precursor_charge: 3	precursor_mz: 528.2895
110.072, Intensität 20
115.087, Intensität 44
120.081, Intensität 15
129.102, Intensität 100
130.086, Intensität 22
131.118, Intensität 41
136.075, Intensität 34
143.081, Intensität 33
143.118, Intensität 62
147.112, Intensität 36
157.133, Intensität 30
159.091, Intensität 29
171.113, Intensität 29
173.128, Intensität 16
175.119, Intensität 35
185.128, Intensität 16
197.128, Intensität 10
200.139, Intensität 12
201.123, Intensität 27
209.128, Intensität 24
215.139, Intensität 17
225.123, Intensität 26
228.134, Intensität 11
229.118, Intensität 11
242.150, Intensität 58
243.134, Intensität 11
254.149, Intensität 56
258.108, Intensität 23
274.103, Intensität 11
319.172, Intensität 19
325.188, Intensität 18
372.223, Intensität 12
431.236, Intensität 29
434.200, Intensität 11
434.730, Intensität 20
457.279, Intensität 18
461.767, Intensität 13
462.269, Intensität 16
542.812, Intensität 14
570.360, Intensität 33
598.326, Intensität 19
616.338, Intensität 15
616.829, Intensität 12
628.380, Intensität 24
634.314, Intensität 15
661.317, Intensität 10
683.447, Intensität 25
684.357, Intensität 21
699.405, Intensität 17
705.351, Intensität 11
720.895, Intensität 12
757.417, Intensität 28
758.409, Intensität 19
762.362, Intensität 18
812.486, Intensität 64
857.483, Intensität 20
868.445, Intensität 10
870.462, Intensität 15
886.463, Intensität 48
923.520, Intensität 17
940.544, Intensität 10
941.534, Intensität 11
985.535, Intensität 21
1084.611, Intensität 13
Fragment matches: y1 = 147.112, y3 = 372.223, y6 = 758.409, y7 = 857.483, y8 = 985.535, y9 = 1084.611, y9++ = 542.812, y12++ = 720.895, b2 = 143.081, b3 = 258.108, b6 = 598.326, y1-H2O = 129.102, y1-NH3 = 130.086, a2 = 115.087
Suggested sequence: AADLQVQVTREPQK [99%]
Chemical formula: C67H115N21O23; Precursor error: -0.5 ppm; Backbone bonds with an ion: 8 of 13; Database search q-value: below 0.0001; Species: Rattus norvegicus; Measured neutral mass: 1581.847 Da; Order not shown by the fragments: L4-Q5, T9-E11, P12-Q13

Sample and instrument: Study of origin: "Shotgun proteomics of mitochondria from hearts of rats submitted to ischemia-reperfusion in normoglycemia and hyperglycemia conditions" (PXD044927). Derived from Rattus norvegicus. Proteins were cut into peptides with trypsin. Recorded on Q Exactive HF.